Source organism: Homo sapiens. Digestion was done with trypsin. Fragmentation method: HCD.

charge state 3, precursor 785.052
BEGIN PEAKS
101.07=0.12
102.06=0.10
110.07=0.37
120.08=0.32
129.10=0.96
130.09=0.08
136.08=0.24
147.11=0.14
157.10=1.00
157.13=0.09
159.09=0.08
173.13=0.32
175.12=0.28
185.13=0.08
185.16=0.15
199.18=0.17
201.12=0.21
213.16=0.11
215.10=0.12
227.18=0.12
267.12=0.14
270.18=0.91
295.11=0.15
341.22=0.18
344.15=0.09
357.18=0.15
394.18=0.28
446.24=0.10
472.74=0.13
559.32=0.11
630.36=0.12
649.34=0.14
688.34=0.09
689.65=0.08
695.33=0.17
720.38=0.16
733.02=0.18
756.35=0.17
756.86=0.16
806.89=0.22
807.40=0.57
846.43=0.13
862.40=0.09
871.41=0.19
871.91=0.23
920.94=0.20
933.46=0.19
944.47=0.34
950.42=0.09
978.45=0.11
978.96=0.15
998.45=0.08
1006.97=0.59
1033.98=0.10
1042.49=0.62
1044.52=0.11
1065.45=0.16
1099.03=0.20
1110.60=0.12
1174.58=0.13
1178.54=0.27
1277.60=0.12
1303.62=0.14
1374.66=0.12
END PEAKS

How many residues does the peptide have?
Residues: 21.

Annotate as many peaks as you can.
101.07 -> imm Q | 102.06 -> imm E | 110.07 -> imm H | 120.08 -> imm F | 129.10 -> a1 | 157.10 -> b1 | 157.13 -> internal LA-CO | 175.12 -> y1 | 185.13 -> internal LA | 215.10 -> internal DV | 270.18 -> b2 | 341.22 -> b3 | 344.15 -> internal DVE | 357.18 -> internal LAGD | 472.74 -> y8++ | 649.34 -> y5 | 695.33 -> y19+++ | 720.38 -> y6 | 733.02 -> y20+++ | 806.89 -> y14++ | 807.40 -> y7 | 862.40 -> y15-H2O++ | 871.41 -> y15++ | 871.91 -> y15++ isotope | 920.94 -> y16++ | 944.47 -> y8 | 978.45 -> y17++ | 978.96 -> y17++ isotope | 998.45 -> y18-NH3++ | 1006.97 -> y18++ | 1033.98 -> y19-NH3++ | 1042.49 -> y19++ | 1099.03 -> y20++ | 1174.58 -> y10 | 1303.62 -> y11 | 1374.66 -> y12

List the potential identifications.
[Carbamyl]-ILAGDVETHAEMVHSAFQAQR [secure]